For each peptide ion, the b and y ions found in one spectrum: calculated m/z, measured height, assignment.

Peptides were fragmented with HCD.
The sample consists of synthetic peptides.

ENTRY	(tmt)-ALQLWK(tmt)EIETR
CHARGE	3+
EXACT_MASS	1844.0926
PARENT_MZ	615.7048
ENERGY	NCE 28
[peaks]
175.119 ... 110 y1
276.167 ... 1000 y2
301.207 ... 50 b1
414.291 ... 30 b2
502.801 ... 20 y6 2+
518.293 ... 90 y4
542.350 ... 40 b3
599.889 ... 90 b6 2+
647.336 ... 20 y5
652.382 ... 30 y8 2+
655.434 ... 30 b4
664.411 ... 210 b7 2+
716.411 ... 20 y9 2+
720.953 ... 80 b8 2+
772.954 ... 50 y10 2+
785.474 ... 740 b9 2+
835.998 ... 80 b10 2+
END

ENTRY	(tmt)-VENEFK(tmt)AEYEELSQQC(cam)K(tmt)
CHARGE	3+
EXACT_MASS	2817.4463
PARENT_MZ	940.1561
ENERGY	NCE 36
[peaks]
329.239 ... 263 b1
376.276 ... 474 y1
458.281 ... 263 b2
536.306 ... 474 y2
572.324 ... 158 b3
603.350 ... 316 b6 2+
638.869 ... 158 b7 2+
664.365 ... 368 y3
701.367 ... 263 b4
703.390 ... 737 b8 2+
784.922 ... 263 b9 2+
792.424 ... 263 y4
848.435 ... 105 b5
849.443 ... 631 b10 2+
879.456 ... 737 y5
913.964 ... 1000 b11 2+
970.506 ... 421 b12 2+
986.017 ... 105 y12 2+
992.540 ... 316 y6
1014.022 ... 263 b13 2+
1059.551 ... 211 y13 2+
1078.052 ... 158 b14 2+
1121.582 ... 263 y7
1142.081 ... 158 b15 2+
1181.094 ... 105 y15 2+
1205.693 ... 105 b6
1222.096 ... 53 b16 2+
1245.615 ... 263 y16 2+
1250.625 ... 211 y8
1276.730 ... 53 b7
1405.773 ... 105 b8
1413.688 ... 211 y9
1542.731 ... 105 y10
1613.768 ... 105 y11
END

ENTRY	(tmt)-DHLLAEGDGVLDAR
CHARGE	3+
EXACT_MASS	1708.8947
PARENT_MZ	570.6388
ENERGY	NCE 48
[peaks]
175.119 ... 170 y1
241.632 ... 170 b2 2+
246.156 ... 670 y2
298.174 ... 80 b3 2+
345.197 ... 520 b1
354.716 ... 20 b4 2+
361.183 ... 40 y3
390.234 ... 10 b5 2+
474.267 ... 40 y4
482.256 ... 1000 b2
483.266 ... 160 b7 2+
595.340 ... 170 b3
630.357 ... 100 y6
708.424 ... 20 b4
802.405 ... 30 y8
931.448 ... 10 y9
1002.485 ... 20 y10
END

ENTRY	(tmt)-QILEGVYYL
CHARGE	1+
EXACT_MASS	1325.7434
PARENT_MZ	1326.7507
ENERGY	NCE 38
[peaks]
295.165 ... 10 y2
358.229 ... 1000 b1
471.313 ... 630 b2
584.397 ... 330 b3
713.440 ... 330 b4
770.461 ... 510 b5
869.529 ... 160 b6
1032.593 ... 40 b7
END

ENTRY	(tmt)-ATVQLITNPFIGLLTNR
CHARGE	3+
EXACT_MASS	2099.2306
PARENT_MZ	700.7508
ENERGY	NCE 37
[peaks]
175.119 ... 170 y1
289.162 ... 40 y2
301.207 ... 70 b1
390.210 ... 70 y3
402.255 ... 140 b2
501.323 ... 290 b3
503.294 ... 100 y4
515.806 ... 60 y9 2+
616.378 ... 90 y5
629.382 ... 1000 b4
673.399 ... 540 y6
742.466 ... 850 b5
786.483 ... 350 y7
855.550 ... 190 b6
933.552 ... 140 y8
956.598 ... 80 b7
1030.604 ... 580 y9
1070.641 ... 90 b8
1144.647 ... 110 y10
1245.695 ... 160 y11
END

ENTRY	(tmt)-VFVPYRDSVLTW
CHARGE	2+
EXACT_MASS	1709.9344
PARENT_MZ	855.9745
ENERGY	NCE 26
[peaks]
205.097 ... 120 y1
306.145 ... 260 y2
329.239 ... 480 b1
419.229 ... 30 y3
476.307 ... 310 b2
496.300 ... 50 b6 2+
553.813 ... 450 b7 2+
575.375 ... 710 b3
597.329 ... 50 b8 2+
646.864 ... 160 b9 2+
703.406 ... 440 b10 2+
753.930 ... 1000 b11 2+
835.492 ... 50 b5
876.457 ... 20 y7
1106.620 ... 40 b7
1136.573 ... 840 y9
1235.642 ... 210 y10
1292.720 ... 90 b9
1382.710 ... 710 y11
1405.804 ... 210 b10
1506.852 ... 70 b11
END

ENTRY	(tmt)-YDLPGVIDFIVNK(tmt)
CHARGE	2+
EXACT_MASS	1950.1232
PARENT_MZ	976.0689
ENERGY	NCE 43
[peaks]
376.276 ... 120 y1
393.234 ... 120 b1
490.319 ... 150 y2
508.260 ... 1000 b2
589.387 ... 120 y3
621.345 ... 210 b3
702.471 ... 40 y4
718.397 ... 30 b4
775.419 ... 100 b5
849.540 ... 60 y5
874.487 ... 70 b6
964.567 ... 40 y6
987.571 ... 20 b7
1077.651 ... 10 y7
1102.598 ... 90 b8
1249.667 ... 30 b9
1330.793 ... 30 y10
1362.751 ... 20 b10
END

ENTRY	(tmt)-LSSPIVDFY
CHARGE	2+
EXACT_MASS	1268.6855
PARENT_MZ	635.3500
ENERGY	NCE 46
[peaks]
182.081 ... 90 y1
329.150 ... 20 y2
343.254 ... 230 b1
430.286 ... 400 b2
517.318 ... 1000 b3
614.371 ... 60 b4
727.455 ... 310 b5
826.524 ... 30 b6
941.551 ... 80 b7
END

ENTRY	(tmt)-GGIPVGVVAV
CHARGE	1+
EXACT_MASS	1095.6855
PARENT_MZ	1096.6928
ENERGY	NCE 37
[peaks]
287.192 ... 70 b1
288.192 ... 10 y3
344.213 ... 640 b2
457.297 ... 1000 b3
554.350 ... 90 b4
640.403 ... 20 y7
653.418 ... 170 b5
710.440 ... 320 b6
809.508 ... 160 b7
908.577 ... 70 b8
979.614 ... 20 b9
END

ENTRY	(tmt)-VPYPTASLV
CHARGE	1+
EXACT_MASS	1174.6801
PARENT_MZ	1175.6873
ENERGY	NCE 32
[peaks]
231.170 ... 20 y2
318.202 ... 10 y3
329.239 ... 1000 b1
389.239 ... 20 y4
426.291 ... 130 b2
587.340 ... 510 y6
589.355 ... 510 b3
686.407 ... 10 b4
750.403 ... 70 y7
787.455 ... 100 b5
847.456 ... 310 y8
858.492 ... 110 b6
945.524 ... 110 b7
1058.608 ... 90 b8
END

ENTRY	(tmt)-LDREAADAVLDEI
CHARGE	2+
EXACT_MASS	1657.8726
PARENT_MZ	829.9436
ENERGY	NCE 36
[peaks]
132.102 ... 30 y1
261.145 ... 20 y2
343.254 ... 40 b1
376.171 ... 30 y3
443.253 ... 40 b6 2+
458.281 ... 70 b2
489.255 ... 10 y4
500.767 ... 820 b7 2+
536.285 ... 390 b8 2+
585.819 ... 440 b9 2+
642.361 ... 240 b10 2+
699.875 ... 1000 b11 2+
743.425 ... 10 b4
764.396 ... 170 b12 2+
814.462 ... 20 b5
885.499 ... 10 b6
1000.526 ... 130 b7
1071.563 ... 110 b8
1170.632 ... 100 b9
1201.606 ... 20 y11
1283.716 ... 20 b10
1398.743 ... 40 b11
END